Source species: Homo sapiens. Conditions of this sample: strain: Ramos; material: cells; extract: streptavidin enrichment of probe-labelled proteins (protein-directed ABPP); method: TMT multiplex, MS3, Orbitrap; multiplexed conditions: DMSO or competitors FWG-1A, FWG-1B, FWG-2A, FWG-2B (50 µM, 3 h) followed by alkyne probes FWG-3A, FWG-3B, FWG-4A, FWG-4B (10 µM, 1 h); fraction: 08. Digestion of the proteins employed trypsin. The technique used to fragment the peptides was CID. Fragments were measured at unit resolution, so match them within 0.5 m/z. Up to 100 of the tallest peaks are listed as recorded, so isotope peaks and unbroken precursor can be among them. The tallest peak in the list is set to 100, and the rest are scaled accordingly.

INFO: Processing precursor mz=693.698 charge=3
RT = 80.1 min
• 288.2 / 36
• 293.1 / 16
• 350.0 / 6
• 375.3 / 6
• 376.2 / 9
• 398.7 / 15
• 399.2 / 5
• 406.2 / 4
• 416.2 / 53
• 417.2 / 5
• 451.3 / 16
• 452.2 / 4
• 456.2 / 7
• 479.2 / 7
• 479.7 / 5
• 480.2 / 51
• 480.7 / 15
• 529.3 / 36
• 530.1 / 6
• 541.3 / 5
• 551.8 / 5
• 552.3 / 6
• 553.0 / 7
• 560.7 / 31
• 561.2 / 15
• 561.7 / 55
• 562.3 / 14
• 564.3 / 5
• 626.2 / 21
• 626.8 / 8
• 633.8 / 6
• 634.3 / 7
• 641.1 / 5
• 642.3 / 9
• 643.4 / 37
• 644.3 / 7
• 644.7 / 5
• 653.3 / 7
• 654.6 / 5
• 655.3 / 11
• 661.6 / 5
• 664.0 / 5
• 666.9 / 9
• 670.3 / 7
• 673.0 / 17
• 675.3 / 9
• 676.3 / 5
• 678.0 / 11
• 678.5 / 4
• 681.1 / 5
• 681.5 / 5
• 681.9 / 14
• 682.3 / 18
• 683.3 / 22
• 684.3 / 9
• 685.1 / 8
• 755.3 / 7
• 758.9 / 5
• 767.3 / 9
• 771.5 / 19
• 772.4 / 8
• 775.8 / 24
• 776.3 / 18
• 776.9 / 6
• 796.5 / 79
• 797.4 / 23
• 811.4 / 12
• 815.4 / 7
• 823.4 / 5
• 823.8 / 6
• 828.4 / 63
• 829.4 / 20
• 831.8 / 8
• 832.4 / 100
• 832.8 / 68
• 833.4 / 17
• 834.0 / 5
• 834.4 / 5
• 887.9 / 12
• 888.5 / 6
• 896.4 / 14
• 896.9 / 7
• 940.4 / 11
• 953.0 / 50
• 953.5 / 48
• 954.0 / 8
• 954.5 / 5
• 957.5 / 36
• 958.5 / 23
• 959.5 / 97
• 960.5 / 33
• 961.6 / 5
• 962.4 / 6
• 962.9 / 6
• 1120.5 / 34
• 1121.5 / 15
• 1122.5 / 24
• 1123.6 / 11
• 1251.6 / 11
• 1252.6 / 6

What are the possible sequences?
(tmtpro)-TYNLYYEGQNLQLR (99%)

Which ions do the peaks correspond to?
y2 at 288.2; y3 at 416.2; y4 at 529.3; y5 at 643.4; y6 at 771.5; y7 at 828.4; y8 at 957.5; y8(2+) at 479.2; y9 at 1120.5; y9(2+) at 560.7; y10(2+) at 642.3; b1 at 406.2; b3 at 683.3; b4 at 796.5; b5 at 959.5; b6 at 1122.5; b7 at 1251.6; b7(2+) at 626.8; b10(2+) at 775.8; b11(2+) at 832.4; b12(2+) at 896.4; b13(2+) at 953.0; y3-17 at 399.2; y7-17 at 811.4; y8-17 at 940.4; b11-18(2+) at 823.4; a2 at 541.3; a3 or b8(2+) at 655.3; y3 M+1 at 417.2; y4 M+1 at 530.1; y5 M+1 at 644.3; b3 M+1 at 684.3; y6 M+1 at 772.4; b4 M+1 at 797.4; y7 M+1 at 829.4; y8 M+1 at 958.5; b5 M+1 at 960.5; y9 M+1 at 1121.5; b6 M+1 at 1123.6; b7 M+1 at 1252.6

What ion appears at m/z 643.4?
The peak at m/z 643.4 is assigned to y5, which represents the last 5 residues (NLQLR), charge 1+.

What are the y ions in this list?
y2, y3, y4, y5, y6, y7, y8, y9 and y10.